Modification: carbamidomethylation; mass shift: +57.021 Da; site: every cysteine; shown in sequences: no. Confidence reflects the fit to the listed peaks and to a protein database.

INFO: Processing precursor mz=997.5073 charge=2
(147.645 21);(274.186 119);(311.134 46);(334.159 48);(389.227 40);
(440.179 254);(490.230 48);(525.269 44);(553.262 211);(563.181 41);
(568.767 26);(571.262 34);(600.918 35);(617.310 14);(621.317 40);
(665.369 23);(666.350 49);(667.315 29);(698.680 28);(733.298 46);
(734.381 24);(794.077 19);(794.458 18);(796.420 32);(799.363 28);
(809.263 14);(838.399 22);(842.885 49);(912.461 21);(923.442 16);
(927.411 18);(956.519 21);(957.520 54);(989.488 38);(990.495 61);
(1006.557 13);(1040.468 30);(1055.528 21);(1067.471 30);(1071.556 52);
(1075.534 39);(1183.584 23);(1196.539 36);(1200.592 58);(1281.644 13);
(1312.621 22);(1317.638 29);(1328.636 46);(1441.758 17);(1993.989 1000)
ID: (-17.03)-QAQELLQEDYKYLDVR (very high)
Mods: cyclisation to pyroglutamate on the N-terminus | Calculated monoisotopic mass: 1992.9793 Da | Protein: Uncharacterized protein (CHLRE_10g444500v5, A8IHY1) | Organism: Chlamydomonas reinhardtii | Neutral mass: 1993.000 Da
What each peak is:
274.186  y(2)
311.134  b(3)
440.179  b(4)
525.269  a(5)
553.262  b(5)
665.369  y(5)
666.350  b(6)
923.442  b(8)
956.519  y(7)
1071.556  y(8)
1183.584  y(9)-NH3
1200.592  y(9)
1312.621  b(11)-NH3
1328.636  y(10)
1441.758  y(11)
1993.989  parent

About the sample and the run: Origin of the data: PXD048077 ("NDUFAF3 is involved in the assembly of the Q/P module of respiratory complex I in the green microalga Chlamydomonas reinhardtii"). The sample is from Chlamydomonas reinhardtii. Sample conditions: material: purified mitochondria; extract: immunoprecipitation eluate. The sample was digested using trypsin. The mass spectrometer used for acquisition was Q Exactive.